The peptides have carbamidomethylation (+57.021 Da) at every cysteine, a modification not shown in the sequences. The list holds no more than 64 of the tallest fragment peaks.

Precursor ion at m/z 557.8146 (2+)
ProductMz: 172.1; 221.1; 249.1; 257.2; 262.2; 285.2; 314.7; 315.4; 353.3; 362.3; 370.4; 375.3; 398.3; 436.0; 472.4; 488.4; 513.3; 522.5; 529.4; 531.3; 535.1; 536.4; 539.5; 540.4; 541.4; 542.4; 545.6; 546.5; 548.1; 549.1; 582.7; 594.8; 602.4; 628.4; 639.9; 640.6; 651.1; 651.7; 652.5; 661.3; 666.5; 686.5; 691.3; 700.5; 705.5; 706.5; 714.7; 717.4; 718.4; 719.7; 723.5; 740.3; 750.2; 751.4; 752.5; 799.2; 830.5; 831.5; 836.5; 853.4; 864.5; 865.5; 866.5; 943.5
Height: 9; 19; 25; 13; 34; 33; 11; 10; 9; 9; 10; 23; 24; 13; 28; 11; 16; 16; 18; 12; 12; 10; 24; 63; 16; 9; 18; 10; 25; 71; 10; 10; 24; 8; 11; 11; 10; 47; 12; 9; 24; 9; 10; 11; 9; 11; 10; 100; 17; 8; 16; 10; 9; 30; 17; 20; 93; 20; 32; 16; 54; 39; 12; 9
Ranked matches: {"GNILDNLLSR": "very high"}
Monoisotopic mass: 1113.6142 Da
Precursor error: +0.4 ppm
Explained intensity: 45%
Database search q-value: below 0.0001
Measured neutral mass: 1113.615 Da
Residues whose order the peaks leave open: S9-R10
Identified fragments: y2 262.2; y3 375.3; y4 488.4; y5 602.4; y6 717.4; y7 830.5; y8 943.5; y8++ 472.4; y9++ 529.4; b2 172.1; b3 285.2; b4 398.3; b5 513.3; b8 853.4; b8-NH3 836.5; a3 257.2; a4 370.4; precursor-H2O++ 549.1; y6 isotope 718.4; y7 isotope 831.5

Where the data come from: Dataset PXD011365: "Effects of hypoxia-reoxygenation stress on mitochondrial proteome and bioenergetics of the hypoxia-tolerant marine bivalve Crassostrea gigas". Species sampled: Magallana gigas. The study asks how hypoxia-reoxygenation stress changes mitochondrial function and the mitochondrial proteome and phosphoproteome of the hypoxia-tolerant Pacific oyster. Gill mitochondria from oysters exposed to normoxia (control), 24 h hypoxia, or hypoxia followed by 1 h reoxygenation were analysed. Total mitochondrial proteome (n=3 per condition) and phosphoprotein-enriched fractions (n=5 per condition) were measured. Sample conditions: material: gill mitochondria; extract: phosphoprotein-enriched mitochondrial proteins. Enzymatic digestion was performed using trypsin. Fragment tolerance: 0.5 m/z.